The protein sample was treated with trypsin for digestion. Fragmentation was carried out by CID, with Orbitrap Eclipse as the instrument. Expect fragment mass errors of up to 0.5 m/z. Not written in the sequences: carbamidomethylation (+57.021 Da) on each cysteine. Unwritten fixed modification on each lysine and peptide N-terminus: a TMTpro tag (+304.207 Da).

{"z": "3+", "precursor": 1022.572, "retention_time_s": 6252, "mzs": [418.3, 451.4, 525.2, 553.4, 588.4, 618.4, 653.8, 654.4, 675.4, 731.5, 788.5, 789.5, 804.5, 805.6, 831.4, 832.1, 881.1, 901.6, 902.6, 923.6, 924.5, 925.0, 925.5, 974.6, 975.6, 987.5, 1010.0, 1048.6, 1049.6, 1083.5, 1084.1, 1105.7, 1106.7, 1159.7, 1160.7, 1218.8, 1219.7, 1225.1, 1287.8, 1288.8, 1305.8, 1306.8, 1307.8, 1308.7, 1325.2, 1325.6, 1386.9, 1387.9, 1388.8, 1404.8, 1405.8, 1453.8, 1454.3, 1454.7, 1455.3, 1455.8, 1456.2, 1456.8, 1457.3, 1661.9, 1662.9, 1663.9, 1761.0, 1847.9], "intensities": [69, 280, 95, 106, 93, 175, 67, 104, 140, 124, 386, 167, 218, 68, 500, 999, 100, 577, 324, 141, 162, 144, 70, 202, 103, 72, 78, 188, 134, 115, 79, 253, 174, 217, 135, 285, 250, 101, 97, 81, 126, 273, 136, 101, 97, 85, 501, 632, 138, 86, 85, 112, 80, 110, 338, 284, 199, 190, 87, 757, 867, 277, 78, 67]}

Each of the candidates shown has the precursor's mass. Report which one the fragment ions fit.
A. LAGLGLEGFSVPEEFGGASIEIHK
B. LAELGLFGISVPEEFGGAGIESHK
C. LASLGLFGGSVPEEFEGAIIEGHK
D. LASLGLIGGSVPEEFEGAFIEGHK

Candidate B, LAELGLFGISVPEEFGGAGIESHK. Matches (b and y ions) = 6 for A, 29 for B, 12 for C and 9 for D.

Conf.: good
Ions assigned:
451.4: y1
588.4: y2
675.4: y3
804.5: y4
974.6: y6
1159.7: y9
1306.8: y10
653.8: y10^2
1661.9: y13
831.4: y13^2
1761.0: y14
1847.9: y15
924.5: y15^2
1010.0: y17^2
1083.5: y18^2
1225.1: y21^2
1325.2: y23^2
418.3: b1
618.4: b3
731.5: b4
788.5: b5
901.6: b6
1048.6: b7
1105.7: b8
553.4: b8^2
1218.8: b9
1305.8: b10
1404.8: b11
1287.8: b10-18
1386.9: b11-18
789.5: b5 13C
805.6: y4 13C
902.6: b6 13C
975.6: y6 13C
1049.6: b7 13C
1106.7: b8 13C
1160.7: y9 13C
1219.7: b9 13C
1288.8: b10-18 13C
1307.8: y10 13C
1405.8: b11 13C
1662.9: y13 13C